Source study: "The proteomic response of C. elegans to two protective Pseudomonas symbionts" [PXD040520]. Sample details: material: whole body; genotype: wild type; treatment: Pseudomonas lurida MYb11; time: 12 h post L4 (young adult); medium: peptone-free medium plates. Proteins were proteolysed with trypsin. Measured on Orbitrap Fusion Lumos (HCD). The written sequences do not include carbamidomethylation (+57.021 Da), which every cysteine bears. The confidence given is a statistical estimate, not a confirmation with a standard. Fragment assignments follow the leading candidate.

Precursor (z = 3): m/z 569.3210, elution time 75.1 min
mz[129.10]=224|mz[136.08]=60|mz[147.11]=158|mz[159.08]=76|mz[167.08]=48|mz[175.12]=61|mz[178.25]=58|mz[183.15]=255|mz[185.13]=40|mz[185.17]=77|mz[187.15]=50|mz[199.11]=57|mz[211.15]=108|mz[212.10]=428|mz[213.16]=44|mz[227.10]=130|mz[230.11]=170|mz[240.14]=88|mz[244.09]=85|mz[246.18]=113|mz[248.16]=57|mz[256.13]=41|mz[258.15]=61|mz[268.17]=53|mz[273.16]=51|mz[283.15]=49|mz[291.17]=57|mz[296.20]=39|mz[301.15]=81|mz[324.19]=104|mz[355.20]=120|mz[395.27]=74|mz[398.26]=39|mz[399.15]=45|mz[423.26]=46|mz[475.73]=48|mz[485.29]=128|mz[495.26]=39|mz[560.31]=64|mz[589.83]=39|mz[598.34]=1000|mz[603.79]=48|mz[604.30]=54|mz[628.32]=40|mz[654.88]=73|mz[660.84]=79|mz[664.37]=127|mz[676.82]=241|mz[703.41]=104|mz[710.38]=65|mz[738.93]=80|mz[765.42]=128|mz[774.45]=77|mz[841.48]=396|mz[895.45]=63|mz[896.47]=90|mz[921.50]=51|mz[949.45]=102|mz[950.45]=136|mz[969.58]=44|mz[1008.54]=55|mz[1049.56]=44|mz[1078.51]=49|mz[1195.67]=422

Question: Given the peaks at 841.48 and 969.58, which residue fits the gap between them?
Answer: A difference of 128.10 is observed; it matches lysine (K), residue mass 128.09.

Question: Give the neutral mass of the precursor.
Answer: 1704.941 Da, from (m/z − 1.00728) × 3.

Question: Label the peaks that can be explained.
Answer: y_1 +K 147.11; y_7 841.48; y_8 +K 969.58; y_8++ 485.29; y_10 +PE 1195.67; y_10++ 598.34; y_11++ +I 654.88; y_12++ +P 703.41; y_13++ +A 738.93; y_14++ +A 774.45; b_2 +AS 159.08; b_3 +A 230.11; b_4 +A 301.15; y_1-H2O 129.10; y_2-NH3 258.15; y_10-NH3++ 589.83; b_3-H2O 212.10; b_4-H2O 283.15; a_4 273.16; internal-PI-CO 183.15; internal-PE-CO 199.11; internal-PI 211.15; internal-PE 227.10; internal-AAP 240.14; internal-PEK 355.20

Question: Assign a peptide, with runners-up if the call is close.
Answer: ASAAPIPEKPEIQVQK
How sure: 0.99
Not ruled out: none in contention

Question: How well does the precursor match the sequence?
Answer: Taking 569.3210 as the calculated m/z, the error equals +0.1 ppm.